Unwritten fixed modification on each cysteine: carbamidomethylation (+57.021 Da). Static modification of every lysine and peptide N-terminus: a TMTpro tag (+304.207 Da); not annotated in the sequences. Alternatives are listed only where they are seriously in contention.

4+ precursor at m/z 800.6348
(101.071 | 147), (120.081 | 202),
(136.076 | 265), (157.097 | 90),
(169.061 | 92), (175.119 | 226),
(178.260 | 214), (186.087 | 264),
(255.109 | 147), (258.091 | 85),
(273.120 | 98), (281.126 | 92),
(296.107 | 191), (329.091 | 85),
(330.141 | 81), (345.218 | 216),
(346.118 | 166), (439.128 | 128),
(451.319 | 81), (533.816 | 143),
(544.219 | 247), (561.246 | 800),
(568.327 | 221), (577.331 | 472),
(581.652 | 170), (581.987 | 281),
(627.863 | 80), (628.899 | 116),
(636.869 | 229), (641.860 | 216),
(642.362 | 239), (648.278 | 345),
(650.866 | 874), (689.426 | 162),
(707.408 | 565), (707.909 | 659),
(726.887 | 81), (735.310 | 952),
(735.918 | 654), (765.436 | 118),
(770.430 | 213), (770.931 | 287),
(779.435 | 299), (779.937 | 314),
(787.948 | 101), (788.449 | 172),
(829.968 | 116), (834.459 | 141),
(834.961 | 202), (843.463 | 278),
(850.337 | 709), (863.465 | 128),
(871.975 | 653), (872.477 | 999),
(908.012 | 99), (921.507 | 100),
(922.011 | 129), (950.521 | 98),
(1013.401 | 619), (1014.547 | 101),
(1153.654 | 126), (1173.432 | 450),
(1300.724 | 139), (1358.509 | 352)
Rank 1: RLDLTYSFLGSQGVGQCYDSSPCER (99%)
PTMs: only the fixed ones
Formula: C130[13C]7H212N36[15N]2O46S2
Monoisotopic mass: 3198.5035 Da
Precursor mass error: +2.1 ppm
Share of listed intensity explained: 86%
Protein: Basement membrane-specific heparan sulfate proteoglycan core protein (Hspg2, Q05793)
Residues: 3403-3427
Organism: Mus musculus
Order not shown by the fragments: R1-D3, L4-Y6, G15-Q16, P22-E24
Fragment matches: 101.071 Imm-Q, 120.081 Imm-F, 136.076 Imm-Y, 157.097 internal-GV, 175.119 y1, 186.087 internal-QG, 255.109 internal-GSQ-H2O, 258.091 internal-PC, 273.120 internal-GSQ, 281.126 y4++, 330.141 internal-GSQG, 345.218 b3++, 346.118 internal-GQC, 439.128 internal-CYD, 533.816 b6++, 544.219 y4-NH3, 561.246 y4, 568.327 b7-H2O++, 577.331 b7++, 641.860 b8-H2O++, 642.362 b8-H2O++ M+1, 648.278 y5, 650.866 b8++, 689.426 b3, 707.408 b9++, 707.909 b9++ M+1, 735.310 y6, 735.918 b10++, 770.430 b11-H2O++, 770.931 b11-H2O++ M+1, 779.435 b11++, 779.937 b11++ M+1, 834.459 b12-H2O++, 834.961 b12-H2O++ M+1, 843.463 b12++, 850.337 y7, 863.465 b13-NH3++, 871.975 b13++, 872.477 b13++ M+1, 921.507 b14++, 922.011 b14++ M+1, 1013.401 y8, 1153.654 b7, 1173.432 y9, 1300.724 b8, 1358.509 y11

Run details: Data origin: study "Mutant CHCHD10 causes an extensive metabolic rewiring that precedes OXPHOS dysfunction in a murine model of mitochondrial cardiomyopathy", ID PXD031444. The sample is from Mus musculus. Recorded for this sample: material: heart. Protein digestion was performed with trypsin. Fragmentation: HCD; instrument: Orbitrap Fusion Lumos.